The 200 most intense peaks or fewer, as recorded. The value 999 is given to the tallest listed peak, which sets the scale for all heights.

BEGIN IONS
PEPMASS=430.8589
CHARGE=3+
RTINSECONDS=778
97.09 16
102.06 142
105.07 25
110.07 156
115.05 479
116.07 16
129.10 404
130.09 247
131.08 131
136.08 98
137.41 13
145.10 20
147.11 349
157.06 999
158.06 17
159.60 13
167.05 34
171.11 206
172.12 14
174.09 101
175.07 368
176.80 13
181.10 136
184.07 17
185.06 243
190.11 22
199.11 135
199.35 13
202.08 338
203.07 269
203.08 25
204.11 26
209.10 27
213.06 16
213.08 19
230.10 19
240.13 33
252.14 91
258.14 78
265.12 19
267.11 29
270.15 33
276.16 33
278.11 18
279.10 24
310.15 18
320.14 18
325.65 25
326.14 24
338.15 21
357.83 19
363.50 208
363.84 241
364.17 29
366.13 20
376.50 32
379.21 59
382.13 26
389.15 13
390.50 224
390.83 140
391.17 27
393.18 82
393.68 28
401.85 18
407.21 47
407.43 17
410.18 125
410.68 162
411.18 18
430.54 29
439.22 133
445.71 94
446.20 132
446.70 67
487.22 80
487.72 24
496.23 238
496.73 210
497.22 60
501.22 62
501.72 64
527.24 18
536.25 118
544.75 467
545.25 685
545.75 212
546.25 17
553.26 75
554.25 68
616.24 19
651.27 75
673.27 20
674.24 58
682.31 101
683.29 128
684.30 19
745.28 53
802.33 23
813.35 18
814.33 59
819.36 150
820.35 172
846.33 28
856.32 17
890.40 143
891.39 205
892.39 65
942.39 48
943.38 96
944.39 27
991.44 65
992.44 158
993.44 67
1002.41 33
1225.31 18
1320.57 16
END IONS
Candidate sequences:
* SN[Deamidated]PTAHENYEK (confidence 95%)
* SNPTAHEN[Deamidated]YEK (confidence 5%)
Too few site-determining ions to place the modification firmly.
Mods: deamidation on N2 | Precursor mass error: +1.9 ppm | Bonds covered: 10 of 10 | Neutral mass: 1289.555 Da | Order not shown by the fragments: none
Ion assignments, assuming the first:
imm E: 102.06
imm H: 110.07
y1-H2O: 129.10
y1-NH3: 130.09
imm Y: 136.08
y1: 147.11
a2: 175.07
b2-H2O: 185.06
b2: 203.07
int. PTA-H2O: 252.14
y2-H2O: 258.14
int. PTA: 270.15
y2: 276.16
int. TAH: 310.15
int. AHE-H2O: 320.14
int. AHE: 338.15
y9^3: 363.50
y9^3 13C: 363.84
y9^3 13C2: 364.17
y10^3: 401.85
int. PTAH: 407.21
y6^2: 410.18
y3: 439.22
y7^2: 445.71
y8-H2O^2: 487.22
y8-NH3^2: 487.72
y8^2: 496.23
y8^2 13C: 496.73
y8^2 13C2: 497.22
int. PTAHE: 536.25
y9^2: 544.75
y4: 553.26
y5: 682.31
y6-NH3: 802.33
y6: 819.36
y7: 890.40
y8: 991.44

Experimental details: Species: Homo sapiens. Peptide fragmentation: HCD.